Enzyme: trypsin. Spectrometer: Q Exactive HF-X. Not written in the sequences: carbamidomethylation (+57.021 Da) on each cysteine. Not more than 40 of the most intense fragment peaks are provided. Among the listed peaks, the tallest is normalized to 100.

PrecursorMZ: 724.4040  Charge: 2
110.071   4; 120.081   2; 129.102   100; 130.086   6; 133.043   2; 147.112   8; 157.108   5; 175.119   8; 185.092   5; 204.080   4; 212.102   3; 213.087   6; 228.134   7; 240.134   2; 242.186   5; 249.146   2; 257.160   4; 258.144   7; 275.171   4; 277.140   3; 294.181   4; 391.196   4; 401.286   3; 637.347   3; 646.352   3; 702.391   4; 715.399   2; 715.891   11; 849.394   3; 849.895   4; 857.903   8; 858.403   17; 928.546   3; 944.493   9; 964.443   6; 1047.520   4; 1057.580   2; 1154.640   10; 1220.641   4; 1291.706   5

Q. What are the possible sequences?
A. RHPELSTPELLR
Confidence: 99%

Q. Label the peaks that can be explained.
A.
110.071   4 [imm(H)]; 120.081   2 [n/a]; 129.102   100 [n/a]; 130.086   6 [n/a]; 133.043   2 [n/a]; 147.112   8 [n/a]; 157.108   5 [y1-H2O]; 175.119   8 [y1]; 185.092   5 [n/a]; 204.080   4 [n/a]; 212.102   3 [n/a]; 213.087   6 [n/a]; 228.134   7 [n/a]; 240.134   2 [n/a]; 242.186   5 [n/a]; 249.146   2 [n/a]; 257.160   4 [n/a]; 258.144   7 [n/a]; 275.171   4 [n/a]; 277.140   3 [b2-NH3]; 294.181   4 [n/a]; 391.196   4 [n/a]; 401.286   3 [y3]; 637.347   3 [b11++]; 646.352   3 [y11++]; 702.391   4 [n/a]; 715.399   2 [precursor-H2O++]; 715.891   11 [precursor-NH3++]; 849.394   3 [n/a]; 849.895   4 [n/a]; 857.903   8 [n/a]; 858.403   17 [n/a]; 928.546   3 [y8]; 944.493   9 [n/a]; 964.443   6 [n/a]; 1047.520   4 [b9]; 1057.580   2 [y9]; 1154.640   10 [y10]; 1220.641   4 [n/a]; 1291.706   5 [y11]

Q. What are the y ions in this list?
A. y1, y3, y8, y9, y10 and y11.